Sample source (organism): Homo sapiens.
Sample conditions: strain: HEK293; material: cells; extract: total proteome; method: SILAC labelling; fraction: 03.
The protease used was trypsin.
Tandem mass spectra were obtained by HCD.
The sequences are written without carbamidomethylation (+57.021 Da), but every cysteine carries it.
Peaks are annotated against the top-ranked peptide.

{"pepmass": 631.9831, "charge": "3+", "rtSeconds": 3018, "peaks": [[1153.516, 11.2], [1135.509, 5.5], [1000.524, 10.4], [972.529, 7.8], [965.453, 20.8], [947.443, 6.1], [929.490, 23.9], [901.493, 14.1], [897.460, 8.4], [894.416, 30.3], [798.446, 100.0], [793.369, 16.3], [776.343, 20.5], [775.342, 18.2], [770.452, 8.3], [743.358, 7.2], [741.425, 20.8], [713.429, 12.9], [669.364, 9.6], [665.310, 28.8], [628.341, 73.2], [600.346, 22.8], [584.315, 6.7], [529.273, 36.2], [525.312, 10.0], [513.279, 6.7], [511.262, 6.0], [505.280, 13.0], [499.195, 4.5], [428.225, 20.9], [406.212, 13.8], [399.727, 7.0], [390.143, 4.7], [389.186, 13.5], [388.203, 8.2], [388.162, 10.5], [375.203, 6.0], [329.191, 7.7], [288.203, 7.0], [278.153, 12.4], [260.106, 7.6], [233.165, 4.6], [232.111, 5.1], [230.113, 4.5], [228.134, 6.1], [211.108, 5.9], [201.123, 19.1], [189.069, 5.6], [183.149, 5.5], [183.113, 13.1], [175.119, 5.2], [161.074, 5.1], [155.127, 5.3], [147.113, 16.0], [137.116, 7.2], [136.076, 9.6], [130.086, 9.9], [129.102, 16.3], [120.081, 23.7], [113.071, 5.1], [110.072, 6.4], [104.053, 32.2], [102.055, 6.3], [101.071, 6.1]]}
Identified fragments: Q immonium 101.07; M immonium 104.05; b2-NH3(2+) 120.08; y1-H2O 129.10; y1-NH3 130.09; y1 147.11; internal-GM-CO 161.07; internal-TV-H2O 183.11; internal-GM 189.07; internal-TV 201.12; internal-VQ 228.13; internal-TQ 230.11; internal-CV-CO 232.11; internal-CV 260.11; y2 278.15; internal-QCV 388.16; y3-H2O 388.20; y3-NH3 389.19; internal-TQC 390.14; b8(2+) 399.73; y3 406.21; b4 428.23; y4 505.28; b5-H2O 511.26; b5 529.27; a6 600.35; b6 628.34; y5 665.31; a7 713.43; b7 741.43; a8 770.45; y6-NH3 776.34; y6 793.37; b8 798.45; y7 894.42; a9 901.49; b9 929.49; y8-H2O 947.44; y8 965.45; a10 972.53; b10 1000.52; y10-H2O 1135.51; y10 1153.52
Interpretation: RVGDTVLGMATQCVQMK (confidence 99%)
Modified residues: only the fixed ones
Explained intensity: 83%
Bonds covered: 13 of 16
Source protein: Protein argonaute-2 (AGO2, Q9UKV8)
Protein positions: 534-550
Precursor neutral mass: 1892.927 Da
Order not shown by the fragments: R1-D4